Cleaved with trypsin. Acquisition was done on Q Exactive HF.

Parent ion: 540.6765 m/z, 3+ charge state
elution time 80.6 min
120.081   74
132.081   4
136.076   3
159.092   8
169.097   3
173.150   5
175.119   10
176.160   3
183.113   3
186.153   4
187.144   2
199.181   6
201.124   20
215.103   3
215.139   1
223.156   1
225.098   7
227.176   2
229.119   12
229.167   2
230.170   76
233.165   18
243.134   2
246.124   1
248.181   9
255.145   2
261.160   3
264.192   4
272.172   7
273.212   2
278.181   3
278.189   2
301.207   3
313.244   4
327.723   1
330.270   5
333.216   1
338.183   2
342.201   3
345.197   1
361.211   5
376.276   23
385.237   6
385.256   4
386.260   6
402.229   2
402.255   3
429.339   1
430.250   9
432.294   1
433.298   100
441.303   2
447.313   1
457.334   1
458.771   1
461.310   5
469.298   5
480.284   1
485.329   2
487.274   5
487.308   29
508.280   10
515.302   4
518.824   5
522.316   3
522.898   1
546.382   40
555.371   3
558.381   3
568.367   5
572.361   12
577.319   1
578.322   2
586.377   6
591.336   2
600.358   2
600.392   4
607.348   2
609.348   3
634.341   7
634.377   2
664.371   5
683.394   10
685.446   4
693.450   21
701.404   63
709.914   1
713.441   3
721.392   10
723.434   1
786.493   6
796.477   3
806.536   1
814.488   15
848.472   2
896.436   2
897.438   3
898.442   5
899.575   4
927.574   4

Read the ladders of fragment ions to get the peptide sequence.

The 3+ precursor ion, m/z 540.6765, has neutral mass 1619.008 Da.

The y series is read from the C-terminus and starts from water plus a proton (19.018):
y1 376.276: +357.258 = K(+229.16)
y2 433.298: +57.022 = G
y3 546.382: +113.084 = L/I
y4 693.450: +147.068 = F
y5 806.536: +113.086 = L/I
Beyond the last y ion, up to the whole peptide (MH+): 813.48 = a gap (residues unknown)

For the b series, read from the N-terminus and start from a proton (1.007):
b2 487.308: +486.301 = perhaps E + K(+229.16) (order unknown)
b3 586.377: +99.069 = V
b4 701.404: +115.027 = D
b5 814.488: +113.084 = L/I
b6 927.574: +113.086 = L/I

Sequence with mass gaps: [486.301 Da]VDLLFLGK[+229.1629]. L = Leu or Ile.

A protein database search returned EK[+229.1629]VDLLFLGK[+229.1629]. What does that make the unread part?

- EK[+229.1629]: calculated 486.300, observed 486.301
The whole peptide comes to 1619.006 Da, against 1619.008 measured.

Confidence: 0.99
Interpreted peaks:
y2	433.298
whole tag	230.170
immonium F	120.081
b4	701.404
y3	546.382
b2	487.308
y1	376.276
y4	693.450
int DL-28	201.124
int LF-28	233.165
b5	814.488
int K[+229.1629]VD	572.361
int DL	229.119
b4-18	683.394
b3	586.377
int LL-28	199.181
a5	786.493
b2-18	469.298
b3-18	568.367
int K[+229.1629]VDL	685.446
b6	927.574
a6	899.575
int VD	215.103
b5-18	796.477
int LF	261.160
a3	558.381
b4-18(2+)	342.201
int LL	227.176
int K[+229.1629]V-28	429.339
y5	806.536
int K[+229.1629]V	457.334